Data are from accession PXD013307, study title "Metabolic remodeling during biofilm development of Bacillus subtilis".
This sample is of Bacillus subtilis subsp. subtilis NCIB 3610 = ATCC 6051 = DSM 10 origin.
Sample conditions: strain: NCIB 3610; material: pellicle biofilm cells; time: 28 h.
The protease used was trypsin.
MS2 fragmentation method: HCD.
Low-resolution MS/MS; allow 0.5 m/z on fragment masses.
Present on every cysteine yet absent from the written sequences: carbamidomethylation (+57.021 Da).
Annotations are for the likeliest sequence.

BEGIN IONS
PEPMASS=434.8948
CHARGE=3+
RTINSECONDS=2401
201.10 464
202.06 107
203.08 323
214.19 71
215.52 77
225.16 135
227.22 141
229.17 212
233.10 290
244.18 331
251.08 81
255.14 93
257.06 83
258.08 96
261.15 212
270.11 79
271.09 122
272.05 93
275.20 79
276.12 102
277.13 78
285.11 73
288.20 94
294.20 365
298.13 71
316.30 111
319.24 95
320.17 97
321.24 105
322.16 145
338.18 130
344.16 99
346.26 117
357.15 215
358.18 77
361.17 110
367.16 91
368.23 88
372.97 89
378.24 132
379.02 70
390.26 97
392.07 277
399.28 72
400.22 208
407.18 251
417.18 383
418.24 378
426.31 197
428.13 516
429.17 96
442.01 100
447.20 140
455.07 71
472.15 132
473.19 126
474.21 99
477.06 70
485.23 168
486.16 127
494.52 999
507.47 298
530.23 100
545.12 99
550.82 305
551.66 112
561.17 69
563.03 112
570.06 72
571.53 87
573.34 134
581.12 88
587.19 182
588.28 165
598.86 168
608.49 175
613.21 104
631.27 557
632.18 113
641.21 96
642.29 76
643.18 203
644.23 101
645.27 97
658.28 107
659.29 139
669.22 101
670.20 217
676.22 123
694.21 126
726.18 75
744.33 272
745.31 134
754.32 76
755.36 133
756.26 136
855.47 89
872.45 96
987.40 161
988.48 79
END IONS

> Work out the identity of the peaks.
  294.20 y2
  407.18 y3
  631.27 y5
  744.33 y6
  372.97 y6++
  872.45 y7
  987.40 y8
  494.52 y8++
  550.82 y9++
  608.49 y10++
  203.08 b2
  298.13 b3-H2O
  288.20 a3
  316.30 y5++ or b3
  632.18 y5 isotope
  745.31 y6 isotope
  988.48 y8 isotope

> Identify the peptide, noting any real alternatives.
SDLDQIHSIFK - very strong, 99%